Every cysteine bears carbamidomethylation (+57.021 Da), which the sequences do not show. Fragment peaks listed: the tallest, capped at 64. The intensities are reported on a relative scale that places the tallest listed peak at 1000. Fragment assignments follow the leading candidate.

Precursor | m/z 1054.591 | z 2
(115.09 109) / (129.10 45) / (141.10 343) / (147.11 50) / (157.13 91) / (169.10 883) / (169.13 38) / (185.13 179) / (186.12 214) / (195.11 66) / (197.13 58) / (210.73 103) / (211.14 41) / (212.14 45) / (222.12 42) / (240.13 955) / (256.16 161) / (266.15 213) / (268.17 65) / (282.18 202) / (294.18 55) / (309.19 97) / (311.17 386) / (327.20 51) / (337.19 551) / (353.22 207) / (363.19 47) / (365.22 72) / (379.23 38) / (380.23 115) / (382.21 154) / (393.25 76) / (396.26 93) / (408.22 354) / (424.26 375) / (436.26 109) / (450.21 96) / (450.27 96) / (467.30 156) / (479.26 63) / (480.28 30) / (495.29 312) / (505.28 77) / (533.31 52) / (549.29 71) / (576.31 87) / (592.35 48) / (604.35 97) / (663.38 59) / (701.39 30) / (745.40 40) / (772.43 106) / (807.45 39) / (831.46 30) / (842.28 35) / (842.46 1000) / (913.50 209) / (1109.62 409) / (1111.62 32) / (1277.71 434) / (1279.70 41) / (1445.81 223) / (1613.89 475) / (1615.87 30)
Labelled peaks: 147.11 y1, 363.19 y3, 549.29 y5, 745.40 y7, 842.46 y8, 913.50 y9, 1109.62 y11, 1277.71 y13, 1445.81 y15, 1613.89 y17, 807.45 y17++, 185.13 b2, 256.16 b3, 353.22 b4, 424.26 b5, 495.29 b6, 592.35 b7, 663.38 b8, 831.46 b10, 129.10 y1-H2O, 157.13 a2, 396.26 a5, 467.30 a6, 141.10 internal AP-CO, 169.10 internal AP, 169.13 internal PV-CO, 195.11 internal PP, 197.13 internal PV, 240.13 internal APA, 266.15 internal PAP, 268.17 internal APV, 294.18 internal PPV, 311.17 internal APAA, 337.19 internal PAAP, 365.22 internal PAPV, 393.25 internal PPVV, 408.22 internal PAAPA, 436.26 internal PAPVA, 480.28 internal PPVVS, 505.28 internal PAAPAP, 533.31 internal PAPAPV
Sequence: ALAPAAPAPAPAPVAPPVVSSEK - 0.99
Formula: C97H158N24O28
Bonds covered: 15 of 22
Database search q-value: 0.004
Protein match: OmpA family protein (H16_A0788, Q0KDI6)
Protein positions: 71-93
Cleavage: one end was not made by the enzyme

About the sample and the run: Species: Cupriavidus necator H16. Biotinylated promoter DNA on streptavidin magnetic beads pulled down proteins from French-press lysates. Eluates were separated by SDS-PAGE, then in-gel reduced, alkylated and trypsin-digested, and desalted on C18 StageTips. Analysis used a 50 cm C18 nanoLC column on a Q Exactive HF, DDA top10 HCD. Recorded for this sample: strain: Re2058/pCB113 (derived from H16); material: promoter pull-down eluate from crude protein extract; medium: mineral salts medium with canola oil and urea; treatment: promoter DNA pull-down. Proteins were cut into peptides with trypsin. The peptides were measured on Q Exactive HF. The software merged each recognised isotope cluster into one peak at charge 1.